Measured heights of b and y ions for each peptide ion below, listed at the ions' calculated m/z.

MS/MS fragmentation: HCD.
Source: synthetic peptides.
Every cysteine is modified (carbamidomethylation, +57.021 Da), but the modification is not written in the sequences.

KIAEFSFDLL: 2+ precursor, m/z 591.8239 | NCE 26
132.102/29[y1] 242.186/2[b2]
245.186/17[y2] 313.223/4[b3]
442.266/8[b4] 469.735/8[b8(2+)]
526.277/2[b9(2+)] 589.334/8[b5]
676.366/9[b6] 823.435/9[b7]
938.462/100[b8] 1051.546/47[b9]

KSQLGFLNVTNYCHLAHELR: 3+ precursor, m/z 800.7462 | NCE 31
175.119/35[y1] 216.134/13[b2]
288.203/75[y2] 344.193/13[b3]
369.716/2[y6(2+)] 417.246/39[y3]
438.246/18[y7(2+)] 444.751/4[b8(2+)]
457.277/14[b4] 494.285/4[b9(2+)]
514.298/7[b5] 518.261/13[y8(2+)]
544.809/4[b10(2+)] 554.305/51[y4]
599.793/14[y9(2+)] 601.830/2[b11(2+)]
625.342/100[y5] 656.814/19[y10(2+)]
661.367/16[b6] 683.362/7[b12(2+)]
707.338/32[y11(2+)] 738.426/64[y6]
756.872/15[y12(2+)] 763.377/5[b13(2+)]
774.451/17[b7] 813.894/28[y13(2+)]
831.906/9[b14(2+)] 870.436/33[y14(2+)]
875.485/52[y7] 888.494/25[b8]
923.967/4[b16(2+)] 943.970/15[y15(2+)]
972.481/63[y16(2+)] 987.562/13[b9]
992.497/3[b17(2+)] 1029.023/30[y17(2+)]
1035.515/45[y8] 1057.018/9[b18(2+)]
1088.610/7[b10] 1093.052/7[y18(2+)]
1113.560/4[b19(2+)] 1136.568/28[y19(2+)]
1198.579/23[y9] 1202.653/10[b11]
1312.621/24[y10] 1365.716/4[b12]
1413.669/34[y11] 1512.738/8[y12]
1525.747/5[b13] 1626.781/9[y13]
1739.865/2[y14]

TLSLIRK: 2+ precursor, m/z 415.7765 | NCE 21
147.113/2[y1] 215.139/33[b2]
302.171/4[b3] 303.214/2[y2]
308.711/12[y5(2+)] 365.253/10[y6(2+)]
529.382/8[y4] 616.414/100[y5]
684.440/3[b6] 729.498/2[y6]

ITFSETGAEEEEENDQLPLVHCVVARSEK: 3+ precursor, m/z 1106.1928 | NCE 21
215.139/30[b2] 449.239/5[b4]
543.280/25[y9(2+)] 578.282/10[b5]
679.330/10[b6] 697.882/85[y12(2+)]
754.424/15[y13(2+)] 807.388/15[b8]
818.454/25[y14(2+)] 875.967/5[y15(2+)]
932.989/15[y16(2+)] 936.431/10[b9]
948.493/10[y8] 997.510/20[y17(2+)]
1062.031/15[y18(2+)] 1065.474/10[b10]
1126.552/25[y19(2+)] 1191.074/40[y20(2+)]
1194.516/10[b11] 1255.595/50[y21(2+)]
1291.114/30[y22(2+)] 1319.624/100[y23(2+)]
1370.148/80[y24(2+)] 1434.669/25[y25(2+)]
1478.185/35[y26(2+)] 1551.720/45[y27(2+)]
1922.814/5[b17]

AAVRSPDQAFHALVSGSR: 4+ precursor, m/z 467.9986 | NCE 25
143.081/11[b2] 203.606/2[y4(2+)]
319.172/5[y3] 349.185/3[b7(2+)]
394.200/1[b11(3+)] 406.204/20[y4]
413.214/2[b8(2+)] 413.730/8[y8(2+)]
417.879/2[b12(3+)] 462.237/1[y13(3+)]
485.283/3[b5] 487.264/5[y9(2+)]
505.273/11[y5] 522.783/9[y10(2+)]
543.281/12[y15(3+)] 576.304/100[y16(3+)]
586.812/9[y11(2+)] 590.797/7[b11(2+)]
599.983/51[y17(3+)] 618.357/10[y6]
626.315/13[b12(2+)] 644.326/3[y12(2+)]
682.857/10[b13(2+)] 689.394/11[y7]
692.852/1[y13(2+)] 697.363/5[b7]
732.391/2[b14(2+)] 736.368/1[y14(2+)]
825.421/1[b8] 826.453/4[y8]

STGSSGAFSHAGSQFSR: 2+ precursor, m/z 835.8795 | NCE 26
175.119/8[y1] 189.087/7[b2]
262.151/10[y2] 333.140/7[b4]
409.219/9[y3] 548.231/9[b7]
562.268/6[y10(2+)] 597.786/15[y11(2+)]
624.310/9[y5] 626.297/28[y12(2+)]
669.813/42[y13(2+)] 681.331/47[y6]
695.299/11[b8] 713.329/24[y14(2+)]
741.840/100[y15(2+)] 752.369/49[y7]
792.363/23[y16(2+)] 889.427/53[y8]
919.390/21[b10] 976.460/76[y9]
990.428/30[b11] 1047.449/8[b12]
1123.528/53[y10] 1194.565/12[y11]
1251.587/30[y12] 1338.619/15[y13]
1482.672/7[y15] 1496.640/8[b16]

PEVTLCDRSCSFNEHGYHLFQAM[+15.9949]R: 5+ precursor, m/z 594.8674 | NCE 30
175.119/12[y1] 227.103/100[b2]
322.154/2[y2] 326.171/22[b3]
334.663/7[y5(2+)] 391.205/3[y6(2+)]
393.191/28[y3] 427.219/9[b4]
459.734/6[y7(2+)] 506.902/2[y12(3+)]
521.250/56[y4] 569.777/17[y9(2+)]
630.602/8[b16(3+)] 638.306/22[y10(2+)]
653.282/10[b11(2+)] 668.318/47[y5]
684.956/12[b17(3+)] 719.323/10[y17(3+)]
730.642/36[b18(3+)] 757.665/8[y18(3+)]
759.849/8[y12(2+)] 768.337/3[b19(3+)]
781.403/13[y6] 783.837/8[b13(2+)]
811.009/32[y19(3+)] 833.383/3[y13(2+)]
848.704/20[y20(3+)] 882.386/54[y21(3+)]
883.725/11[b22(3+)] 918.461/7[y7]
945.399/5[b16(2+)] 1026.931/8[b17(2+)]

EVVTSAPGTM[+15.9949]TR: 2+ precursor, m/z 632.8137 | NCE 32
175.119/5[y1] 229.118/47[b2]
276.167/2[y2] 328.187/10[b3]
339.666/17[y6(2+)] 375.184/3[y7(2+)]
423.202/2[y3] 429.234/3[b4]
581.271/5[y5] 587.304/3[b6]
678.324/100[y6] 749.361/25[y7]
836.393/34[y8] 937.441/46[y9]
1036.509/15[y10]

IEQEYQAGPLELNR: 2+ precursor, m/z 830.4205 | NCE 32
175.119/8[y1] 243.134/20[b2]
289.162/11[y2] 371.193/23[b3]
402.246/24[y3] 500.235/15[b4]
531.289/12[y4] 644.373/2[y5]
663.298/5[b5] 741.425/35[y6]
791.357/2[b6] 798.447/100[y7]
862.394/3[b7] 869.484/87[y8]
997.543/50[y9] 1160.606/48[y10]
1289.648/22[y11] 1417.707/8[y12]
1546.750/1[y13]

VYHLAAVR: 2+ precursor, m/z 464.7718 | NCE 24
175.119/3[y1] 263.139/4[b2]
333.706/100[y6(2+)] 345.224/4[y3]
400.198/25[b3] 415.238/26[y7(2+)]
416.262/27[y4] 513.282/5[b4]
529.346/39[y5] 584.319/2[b5]
655.356/2[b6] 666.405/31[y6]
829.468/3[y7]

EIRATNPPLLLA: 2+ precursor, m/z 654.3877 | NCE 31
203.139/52[y2] 316.223/6[y3]
343.185/5[b6(2+)] 391.711/73[b7(2+)]
399.235/3[b3] 440.238/100[b8(2+)]
470.272/1[b4] 496.780/91[b9(2+)]
526.360/3[y5] 553.322/59[b10(2+)]
571.320/3[b5] 609.864/19[b11(2+)]
623.413/34[y6] 685.363/95[b6]
782.416/5[b7] 879.468/1[b8]
992.552/83[b9] 1065.641/2[y10]
1105.636/83[b10]